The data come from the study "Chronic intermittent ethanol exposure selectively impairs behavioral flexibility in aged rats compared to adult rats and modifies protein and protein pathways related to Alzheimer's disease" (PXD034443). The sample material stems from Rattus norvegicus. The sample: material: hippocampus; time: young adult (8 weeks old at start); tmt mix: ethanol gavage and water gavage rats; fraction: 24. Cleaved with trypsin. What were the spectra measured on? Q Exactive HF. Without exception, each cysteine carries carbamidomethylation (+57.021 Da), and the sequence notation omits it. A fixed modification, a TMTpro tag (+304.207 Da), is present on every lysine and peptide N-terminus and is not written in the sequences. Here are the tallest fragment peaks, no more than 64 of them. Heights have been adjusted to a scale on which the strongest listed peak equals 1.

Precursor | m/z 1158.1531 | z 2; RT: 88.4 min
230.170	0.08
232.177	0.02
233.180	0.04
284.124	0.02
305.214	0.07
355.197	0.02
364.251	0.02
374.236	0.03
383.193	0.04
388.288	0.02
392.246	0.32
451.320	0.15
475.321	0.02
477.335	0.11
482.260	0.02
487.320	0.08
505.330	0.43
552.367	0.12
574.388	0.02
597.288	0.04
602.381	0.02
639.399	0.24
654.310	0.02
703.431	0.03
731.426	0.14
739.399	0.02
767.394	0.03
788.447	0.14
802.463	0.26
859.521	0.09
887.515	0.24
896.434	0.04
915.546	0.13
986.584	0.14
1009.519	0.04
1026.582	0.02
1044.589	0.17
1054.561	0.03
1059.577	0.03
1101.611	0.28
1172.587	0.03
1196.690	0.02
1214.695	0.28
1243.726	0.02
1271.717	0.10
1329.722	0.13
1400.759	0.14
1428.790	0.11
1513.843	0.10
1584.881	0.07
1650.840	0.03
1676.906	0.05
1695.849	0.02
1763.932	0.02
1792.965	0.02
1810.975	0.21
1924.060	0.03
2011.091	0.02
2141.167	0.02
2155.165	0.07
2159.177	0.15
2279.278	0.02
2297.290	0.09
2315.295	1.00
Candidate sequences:
1) SLPEGVVDGIEIYSTK (prob. 99%)
Molecular formula: C92[13C]14H173N19[15N]4O33 | Theoretical neutral mass: 2314.2917 Da | Bond coverage: 14 of 15 | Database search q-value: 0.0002 | Protein: Inter-alpha-trypsin inhibitor heavy chain H3 (Itih3, Q63416) | Location: 34-49 | Residues whose order the peaks leave open: G9-I10
Fragment annotation: 451.320: y1; 552.367: y2; 639.399: y3; 802.463: y4; 915.546: y5; 1044.589: y6; 1214.695: y8; 1329.722: y9; 1428.790: y10; 1584.881: y12; 1810.975: y14; 1924.060: y15; 392.246: b1; 505.330: b2; 602.381: b3; 731.426: b4; 788.447: b5; 887.515: b6; 986.584: b7; 1101.611: b8; 1271.717: b10; 1400.759: b11; 1513.843: b12; 1676.906: b13; 1763.932: b14; 1026.582: y6-H2O; 1196.690: y8-H2O; 1792.965: y14-H2O; 487.320: b2-H2O; 364.251: a1; 477.335: a2; 574.388: a3; 703.431: a4; 859.521: a6; 1243.726: a10; 2315.295: p; 284.124: int. PEG; 383.193: int. PEGV; 482.260: int. PEGVV; 597.288: int. PEGVVD; 305.214: tag ion